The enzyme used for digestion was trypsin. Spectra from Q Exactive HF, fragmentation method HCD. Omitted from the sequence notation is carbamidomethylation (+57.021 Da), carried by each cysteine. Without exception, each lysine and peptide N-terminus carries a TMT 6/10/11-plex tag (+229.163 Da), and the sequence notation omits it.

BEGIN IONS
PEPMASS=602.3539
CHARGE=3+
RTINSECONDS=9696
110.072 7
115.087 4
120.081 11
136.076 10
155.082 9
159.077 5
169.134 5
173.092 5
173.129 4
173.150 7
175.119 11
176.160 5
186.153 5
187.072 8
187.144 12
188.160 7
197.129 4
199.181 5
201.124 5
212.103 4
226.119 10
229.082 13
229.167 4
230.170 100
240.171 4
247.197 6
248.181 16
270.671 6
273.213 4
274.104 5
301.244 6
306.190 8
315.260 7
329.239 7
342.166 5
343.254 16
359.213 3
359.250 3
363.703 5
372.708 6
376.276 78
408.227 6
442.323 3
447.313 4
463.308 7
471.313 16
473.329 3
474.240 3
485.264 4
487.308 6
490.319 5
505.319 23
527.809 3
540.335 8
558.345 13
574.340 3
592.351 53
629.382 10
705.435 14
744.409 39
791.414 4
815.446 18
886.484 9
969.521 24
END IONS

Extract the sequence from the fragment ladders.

Converting the precursor at m/z 602.3539 (3+) to neutral mass gives 1804.040 Da.

y ions read from the C-terminal end; the starting point is water plus a proton (19.018):
y1 376.276: +357.258 = K(+229.16)
y2 505.319: +129.043 = E
y3 592.351: +87.032 = S
y4 705.435: +113.084 = L/I
Whole peptide (MH+) minus the last y ion: 1099.61 = a gap that this step does not resolve

The b ions, taken from the N-terminus, build up from a proton (1.007):
b1 343.254: +342.247 = L/I with the terminal +229.16
b2 471.313: +128.059 = Q
b3 558.345: +87.032 = S
b4 629.382: +71.037 = A
b5 744.409: +115.027 = D
b6 815.446: +71.037 = A
b7 886.484: +71.038 = A

Between the cleavages of b 886.484 and y 705.435, by the precursor mass: 214.14 = maybe L/I + T; order not shown

Reading, N- to C-terminus: LQSADAA[gap 214.14]LSEK (unresolved stretches are given as masses). Any L could be I.

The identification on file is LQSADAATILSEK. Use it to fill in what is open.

The gap of 214.14 is TI, calculated 214.132.
The whole peptide comes to 1804.035 Da, against 1804.040 measured.

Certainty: confident
Matched peaks:
* 155.082 = internal AT-18
* 159.077 = internal SA
* 173.092 = internal AT
* 173.129 = internal LS-28
* 187.072 = internal AD
* 201.124 = internal LS
* 230.170 = whole tag
* 274.104 = internal SAD
* 315.260 = a_1
* 343.254 = b_1
* 359.250 = y_1-17
* 376.276 = y_1
* 471.313 = b_2
* 487.308 = y_2-18
* 505.319 = y_2
* 540.335 = b_3-18
* 558.345 = b_3
* 574.340 = y_3-18
* 592.351 = y_3
* 629.382 = b_4
* 705.435 = y_4
* 744.409 = b_5
* 815.446 = b_6
* 886.484 = b_7
* 969.521 = b_8-18